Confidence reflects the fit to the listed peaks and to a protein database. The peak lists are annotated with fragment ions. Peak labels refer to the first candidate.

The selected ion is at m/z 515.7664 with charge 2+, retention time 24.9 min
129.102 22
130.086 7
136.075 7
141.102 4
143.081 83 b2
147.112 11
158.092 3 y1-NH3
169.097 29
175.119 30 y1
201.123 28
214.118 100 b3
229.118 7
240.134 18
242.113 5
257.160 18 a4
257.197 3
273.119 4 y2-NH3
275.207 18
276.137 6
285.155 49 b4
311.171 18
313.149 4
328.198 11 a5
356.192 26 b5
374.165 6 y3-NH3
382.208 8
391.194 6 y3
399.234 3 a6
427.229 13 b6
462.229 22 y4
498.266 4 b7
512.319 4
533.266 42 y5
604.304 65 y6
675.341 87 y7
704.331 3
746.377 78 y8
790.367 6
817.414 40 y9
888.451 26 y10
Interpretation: AAAAAAAAATDR, probability 0.99
Elemental formula: C41H71N15O16
Mass error: -2.0 ppm
Explained intensity: 77%
Neutral mass: 1029.518 Da

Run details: The sample is from Marchantia polymorpha. Digestion enzyme: trypsin. Instrument and fragmentation method: Orbitrap Exploris 480, HCD.